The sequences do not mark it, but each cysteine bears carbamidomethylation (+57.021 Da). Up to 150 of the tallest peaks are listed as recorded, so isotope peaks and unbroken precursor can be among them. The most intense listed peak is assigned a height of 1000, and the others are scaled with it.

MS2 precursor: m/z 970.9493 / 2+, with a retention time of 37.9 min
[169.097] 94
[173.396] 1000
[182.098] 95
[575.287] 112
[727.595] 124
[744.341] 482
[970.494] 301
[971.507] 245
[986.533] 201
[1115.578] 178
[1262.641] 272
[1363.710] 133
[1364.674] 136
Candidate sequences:
- EMTDTTFELNVDQLER (90%)
Calculated monoisotopic mass: 1939.8833 Da | Precursor mass error: +0.4 ppm | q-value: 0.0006 | Order not shown by the fragments: E1-T5, L9-R16
Fragment annotation:
986.533,y8
1115.578,y9
1262.641,y10
1363.710,y11

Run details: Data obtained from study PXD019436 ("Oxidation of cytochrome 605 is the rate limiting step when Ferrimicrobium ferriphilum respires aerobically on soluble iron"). This sample is of Ferrimicrobium acidiphilum DSM 19497 origin. Experimental condition: run type: fraction series; strain: DSM 19497; material: cells; fraction: basic reverse phase fraction 06. Enzyme: trypsin. Instrument = Orbitrap Fusion; fragmentation = HCD.